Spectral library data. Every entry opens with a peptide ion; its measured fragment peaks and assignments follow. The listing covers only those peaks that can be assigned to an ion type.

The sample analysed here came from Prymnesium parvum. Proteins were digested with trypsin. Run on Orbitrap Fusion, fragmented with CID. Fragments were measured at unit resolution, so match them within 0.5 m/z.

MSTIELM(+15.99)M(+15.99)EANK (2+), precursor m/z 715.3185
(261.10,26) "y2"
(302.06,21) "b3-H2O"
(332.21,13) "y3"
(415.29,18) "b4-H2O"
(461.22,14) "y4"
(562.21,20) "b5"
(597.27,29) "y10-H2O²⁺"
(608.27,22) "y5"
(706.32,89) "parent-H2O²⁺"
(755.30,62) "y6"
(822.35,17) "b7"
(868.45,69) "y7"
(951.39,18) "b8-H2O"
(997.48,100) "y8"
(1098.37,15) "b9"
(1110.53,16) "y9"
(1169.55,22) "b10"
Reliability: confident

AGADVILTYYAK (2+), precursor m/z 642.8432
(201.17,19) "y2-NH3"
(363.21,17) "y3-H2O"
(381.22,82) "y3"
(414.21,36) "b5"
(527.22,29) "b6 or y4-NH3"
(544.32,23) "y4"
(633.85,63) "parent-H2O²⁺"
(758.29,36) "y6"
(871.61,60) "y7"
(970.63,23) "y8"
(1085.57,100) "y9"
(1086.59,56) "y9 M+1"
Reliability: confident